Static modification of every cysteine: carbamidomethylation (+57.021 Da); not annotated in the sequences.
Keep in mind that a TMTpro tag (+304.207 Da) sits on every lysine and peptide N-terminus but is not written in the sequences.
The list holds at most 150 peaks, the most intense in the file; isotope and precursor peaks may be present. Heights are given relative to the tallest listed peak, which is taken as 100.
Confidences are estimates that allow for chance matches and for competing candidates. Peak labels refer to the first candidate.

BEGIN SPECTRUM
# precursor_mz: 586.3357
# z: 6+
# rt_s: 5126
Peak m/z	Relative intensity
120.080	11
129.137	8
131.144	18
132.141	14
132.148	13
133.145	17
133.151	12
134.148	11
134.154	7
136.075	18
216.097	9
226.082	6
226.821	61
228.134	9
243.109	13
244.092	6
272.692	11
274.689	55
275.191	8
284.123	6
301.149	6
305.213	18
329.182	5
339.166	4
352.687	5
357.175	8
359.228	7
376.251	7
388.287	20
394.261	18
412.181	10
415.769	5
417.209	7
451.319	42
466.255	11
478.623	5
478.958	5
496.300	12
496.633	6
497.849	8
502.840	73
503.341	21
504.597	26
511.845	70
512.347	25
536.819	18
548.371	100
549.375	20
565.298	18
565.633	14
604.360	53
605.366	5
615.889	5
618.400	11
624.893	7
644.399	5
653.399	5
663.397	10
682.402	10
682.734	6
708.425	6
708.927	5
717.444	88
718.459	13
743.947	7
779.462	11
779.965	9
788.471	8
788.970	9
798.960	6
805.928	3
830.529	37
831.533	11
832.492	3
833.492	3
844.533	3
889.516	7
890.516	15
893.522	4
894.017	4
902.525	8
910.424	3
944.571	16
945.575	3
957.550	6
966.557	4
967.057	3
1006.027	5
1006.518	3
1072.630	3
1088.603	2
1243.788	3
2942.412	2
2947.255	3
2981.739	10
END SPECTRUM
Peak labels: 451.319 is y1 +K; 548.371 is y2 +P; 274.689 is y2²⁺; 663.397 is y3 +D; 376.251 is b1 +A; 511.845 is b4²⁺ +TLK; 624.893 is b6²⁺ +PE; 653.399 is b7²⁺ +G; 788.471 is b10²⁺ +QAA; 902.525 is b12²⁺ +LD; 966.557 is b13²⁺ +Q; 1072.630 is y7-H2O; 536.819 is y7-H2O²⁺; 502.840 is b4-H2O²⁺; 615.889 is b6-H2O²⁺; 644.399 is b7-H2O²⁺; 708.425 is b8-H2O²⁺; 743.947 is b9-H2O²⁺; 779.462 is b10-H2O²⁺; 893.522 is b12-H2O²⁺; 957.550 is b13-H2O²⁺; 216.097 is int(SQ); 228.134 is int(NL); 244.092 is int(DQ); 284.123 is int(PEG); 329.182 is int(SQL); 357.175 is int(LDQ); 412.181 is int(PEGQ); 136.075 is Imm-Y; 305.213 is intact tag; 129.137 is tag reporter; 131.144 is tag reporter; 132.141 is tag reporter; 132.148 is tag reporter; 133.145 is tag reporter; 133.151 is tag reporter; 134.148 is tag reporter; 134.154 is tag reporter; 275.191 is y2²⁺ M+1; 503.341 is b4-H2O²⁺ M+1; 512.347 is b4²⁺ M+1; 549.375 is y2 M+1; 708.927 is b8-H2O²⁺ M+1; 779.965 is b10-H2O²⁺ M+1; 788.970 is b10²⁺ M+1; 894.017 is b12-H2O²⁺ M+1; 967.057 is b13²⁺ M+1
Best hit: ATLKPEGQAALDQLYSQLSNLDPK
Match probability: 0.99
Competing matches: none
PTMs: only the fixed ones
Precursor mass error: -0.1 ppm
Explained intensity: 55%
Bonds covered: 10 of 23
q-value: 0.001
Residues the ladder does not order: T2-K4, P5-E6, Q8-A10, L11-D12, L14-L21

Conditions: The digesting enzyme was trypsin. Mass spectrometer used: Orbitrap Fusion Lumos.